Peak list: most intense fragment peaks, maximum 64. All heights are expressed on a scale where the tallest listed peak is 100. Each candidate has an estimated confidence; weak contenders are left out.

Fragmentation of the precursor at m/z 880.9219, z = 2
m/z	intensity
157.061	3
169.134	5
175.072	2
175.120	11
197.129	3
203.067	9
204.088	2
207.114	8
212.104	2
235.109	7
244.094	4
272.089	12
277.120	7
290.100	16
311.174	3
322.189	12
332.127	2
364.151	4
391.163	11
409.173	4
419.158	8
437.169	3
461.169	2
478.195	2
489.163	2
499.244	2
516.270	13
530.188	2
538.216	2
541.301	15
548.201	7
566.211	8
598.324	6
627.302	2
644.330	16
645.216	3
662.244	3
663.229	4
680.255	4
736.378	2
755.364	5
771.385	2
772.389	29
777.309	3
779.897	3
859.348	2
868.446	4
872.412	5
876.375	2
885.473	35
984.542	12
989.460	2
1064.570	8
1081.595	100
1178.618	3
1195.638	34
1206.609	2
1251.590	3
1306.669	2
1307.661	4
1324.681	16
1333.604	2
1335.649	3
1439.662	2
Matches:
1. SDSFENPVLQQH[Carbamidomethyl]FR, 0.90
Modified residues: carbamidomethylation on H12; Calculated monoisotopic mass: 1759.8278 Da; Mass error: +0.8 ppm; Bonds covered: 12 of 13; Protein match: X-ray repair cross-complementing protein 6 (XRCC6, P12956); Position in protein: 475-488
Peaks accounted for: y1 at 175.120, y2 at 322.189, y3 at 516.270, y4 at 644.330, y5 at 772.389, y6 at 885.473, y7 at 984.542, y8 at 1081.595, y8^2 at 541.301, y9 at 1195.638, y9^2 at 598.324, y10 at 1324.681, y11^2 at 736.378, y12^2 at 779.897, b2 at 203.067, b3 at 290.100, b4 at 437.169, b5 at 566.211, b6 at 680.255, b7 at 777.309, b8 at 876.375, b9 at 989.460, b12 at 1439.662, y3-17 at 499.244, y4-17 at 627.302, y5-17 at 755.364, y6-17 at 868.446, y8-17 at 1064.570, y9-17 at 1178.618, y10-18 at 1306.669, y10-17 at 1307.661, y12-17^2 at 771.385, b3-18 at 272.089, b4-18 at 419.158, b5-18 at 548.201, b6-18 at 662.244, b6-17 at 663.229, b8-17 at 859.348, a2 at 175.072, a4 at 409.173, a5 at 538.216, parent-17^2 at 872.412, internal PV-28 at 169.134, internal PV at 197.129, internal SF-28 at 207.114, internal NP at 212.104, internal SF at 235.109, internal EN at 244.094, internal FE at 277.120, internal NPV at 311.174, internal SFE at 364.151, internal FEN at 391.163, internal SFEN at 478.195

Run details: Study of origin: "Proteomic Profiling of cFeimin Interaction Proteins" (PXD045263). Source organism: Homo sapiens. Peptides were generated by digestion with trypsin. Peptides were fragmented with HCD and the spectra were recorded on Orbitrap Fusion.